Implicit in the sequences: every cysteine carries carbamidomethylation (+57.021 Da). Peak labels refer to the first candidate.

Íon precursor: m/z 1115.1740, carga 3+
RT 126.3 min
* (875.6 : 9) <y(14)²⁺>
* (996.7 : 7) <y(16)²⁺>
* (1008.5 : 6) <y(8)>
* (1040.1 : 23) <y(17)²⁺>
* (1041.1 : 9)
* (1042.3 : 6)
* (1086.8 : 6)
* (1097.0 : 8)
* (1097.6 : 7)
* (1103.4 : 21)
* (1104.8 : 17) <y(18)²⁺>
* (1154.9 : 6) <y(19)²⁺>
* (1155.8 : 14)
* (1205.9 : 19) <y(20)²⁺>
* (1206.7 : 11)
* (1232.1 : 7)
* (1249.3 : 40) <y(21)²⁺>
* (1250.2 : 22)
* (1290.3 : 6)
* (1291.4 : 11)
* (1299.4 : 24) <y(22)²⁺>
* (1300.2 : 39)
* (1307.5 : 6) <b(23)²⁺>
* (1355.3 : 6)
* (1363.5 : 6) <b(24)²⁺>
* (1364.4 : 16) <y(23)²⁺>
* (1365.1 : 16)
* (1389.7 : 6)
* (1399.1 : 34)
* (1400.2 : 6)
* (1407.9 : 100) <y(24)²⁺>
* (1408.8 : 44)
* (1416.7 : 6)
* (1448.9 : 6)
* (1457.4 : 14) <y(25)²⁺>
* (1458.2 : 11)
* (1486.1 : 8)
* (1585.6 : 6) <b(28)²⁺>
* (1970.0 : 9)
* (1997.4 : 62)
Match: VSDEVSETSTTESNQSFQHELNYLSNELR 0.99
Formula: C139H215N39O57
Theoretical neutral mass: 3342.5124 Da
Mass error: -3.7 ppm
Bonds covered: 15 of 28

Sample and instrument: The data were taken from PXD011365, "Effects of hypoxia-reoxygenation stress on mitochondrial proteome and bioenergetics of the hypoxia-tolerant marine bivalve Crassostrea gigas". Sample: Magallana gigas. The sample: material: gill mitochondria; extract: phosphoprotein-enriched mitochondrial proteins. The peptides result from digestion with trypsin. Fragmented using CID. Fragment tolerance: 0.5 m/z.